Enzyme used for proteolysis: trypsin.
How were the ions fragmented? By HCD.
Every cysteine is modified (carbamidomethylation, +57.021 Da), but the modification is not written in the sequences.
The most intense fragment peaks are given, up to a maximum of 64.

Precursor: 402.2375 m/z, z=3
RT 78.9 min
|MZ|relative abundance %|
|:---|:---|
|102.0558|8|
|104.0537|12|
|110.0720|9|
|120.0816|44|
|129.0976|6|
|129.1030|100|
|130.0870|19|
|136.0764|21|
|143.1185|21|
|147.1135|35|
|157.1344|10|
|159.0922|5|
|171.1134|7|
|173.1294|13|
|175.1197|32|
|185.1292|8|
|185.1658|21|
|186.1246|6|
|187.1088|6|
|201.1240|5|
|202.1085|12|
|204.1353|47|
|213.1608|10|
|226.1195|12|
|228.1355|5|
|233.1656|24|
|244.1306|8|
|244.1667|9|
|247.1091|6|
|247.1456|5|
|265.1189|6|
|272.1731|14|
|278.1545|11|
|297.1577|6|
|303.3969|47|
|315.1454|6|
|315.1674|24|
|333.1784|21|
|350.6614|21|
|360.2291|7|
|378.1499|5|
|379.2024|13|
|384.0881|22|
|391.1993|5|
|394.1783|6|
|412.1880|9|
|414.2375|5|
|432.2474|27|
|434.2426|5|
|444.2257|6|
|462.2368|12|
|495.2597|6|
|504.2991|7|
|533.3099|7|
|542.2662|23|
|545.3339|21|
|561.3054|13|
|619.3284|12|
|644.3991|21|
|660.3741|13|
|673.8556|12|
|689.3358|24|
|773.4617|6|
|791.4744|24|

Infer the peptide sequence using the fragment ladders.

The neutral mass calculated from the precursor m/z 402.2375 and charge 3+ is 1203.691 Da.

y series read C-terminus first; origin at water plus a proton (19.018):
y1 147.1135: +128.0957 = K
y2 204.1353: +57.0218 = G
y3 333.1784: +129.0431 = E
y4 432.2474: +99.0690 = V
y5 545.3339: +113.0865 = L/I
y6 644.3991: +99.0652 = V
y7 791.4744: +147.0753 = F
Mass difference, last y ion to MH+: 413.22 = residues left unassigned

b ladder, read from the N-terminal end, beginning with a proton (1.007):
b2 171.1134: +170.1061 = perhaps A + V, or G + L/I (order unknown)
b4 414.2375: +243.1241 = perhaps D + K, or R + S (order unknown)
b5 561.3054: +147.0679 = F
b6 660.3741: +99.0687 = V
b7 773.4617: +113.0876 = L/I

Result: [170.1061 Da][243.1241 Da]FVLVEGK, incomplete where a mass is shown. L = Leu or Ile.

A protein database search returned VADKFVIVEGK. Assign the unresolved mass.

170.1061 = VA (calculated 170.106)
243.1241 = DK (calculated 243.122)
Peptide mass: 1203.686 Da (calculated).

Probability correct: 0.99
Labelled peaks:
* 129.10 = y1-H2O
* 204.14 = y2
* 120.08 = immonium F
* 147.11 = y1
* 432.25 = y4
* 315.17 = y3-H2O
* 791.47 = y7
* 644.40 = y6
* 545.33 = y5
* 333.18 = y3
* 143.12 = a2
* 130.09 = y1-NH3
* 561.31 = b5
* 660.37 = b6
* 462.24 = internal-ADKF
* 102.06 = immonium E
* 171.11 = b2
* 533.31 = a5
* 360.23 = internal-FVI
* 186.12 = y2-H2O
* 773.46 = b7
* 187.11 = y2-NH3
* 414.24 = b4
* 391.20 = internal-DKF